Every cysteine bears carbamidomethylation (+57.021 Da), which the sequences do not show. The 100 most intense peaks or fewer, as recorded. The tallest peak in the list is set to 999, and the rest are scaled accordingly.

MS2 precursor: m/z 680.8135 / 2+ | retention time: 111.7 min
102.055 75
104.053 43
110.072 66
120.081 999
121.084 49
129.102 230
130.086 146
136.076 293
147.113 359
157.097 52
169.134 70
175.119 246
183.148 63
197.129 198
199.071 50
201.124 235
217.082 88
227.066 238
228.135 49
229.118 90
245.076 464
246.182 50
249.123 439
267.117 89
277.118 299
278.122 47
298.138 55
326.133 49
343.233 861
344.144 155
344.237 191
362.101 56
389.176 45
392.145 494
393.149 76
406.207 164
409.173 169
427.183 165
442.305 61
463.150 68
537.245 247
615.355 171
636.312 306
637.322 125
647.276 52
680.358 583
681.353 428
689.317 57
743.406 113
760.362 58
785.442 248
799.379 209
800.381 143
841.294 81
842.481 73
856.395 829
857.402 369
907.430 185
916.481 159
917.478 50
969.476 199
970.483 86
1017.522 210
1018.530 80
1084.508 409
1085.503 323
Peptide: FEDLGYVMSGSR
Assignment confidence: 0.99
PTMs: none
Chemical formula: C59H89N15O20S
Calculated mass: 1359.6129 Da
Share of listed intensity explained: 56%
Cleavages seen: 8 of 11
Fragment matches: 175.119 y_1, 406.207 y_4, 537.245 y_5, 636.312 y_6, 799.379 y_7, 856.395 y_8, 969.476 y_9, 1084.508 y_10, 277.118 b_2, 392.145 b_3, 389.176 y_4-NH3, 249.123 a_2, 201.124 DL-CO internal, 217.082 ED-CO internal, 227.066 ED-H2O internal, 229.118 DL internal, 245.076 ED internal, 102.055 Imm-E, 104.053 Imm-M, 120.081 Imm-F, 136.076 Imm-Y, 121.084 Imm-F iso1, 278.122 b_2 iso1, 393.149 b_3 iso1, 800.381 y_7 iso1, 857.402 y_8 iso1, 970.483 y_9 iso1, 1085.503 y_10 iso1

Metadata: Protease used: trypsin. Source instrument: Q Exactive.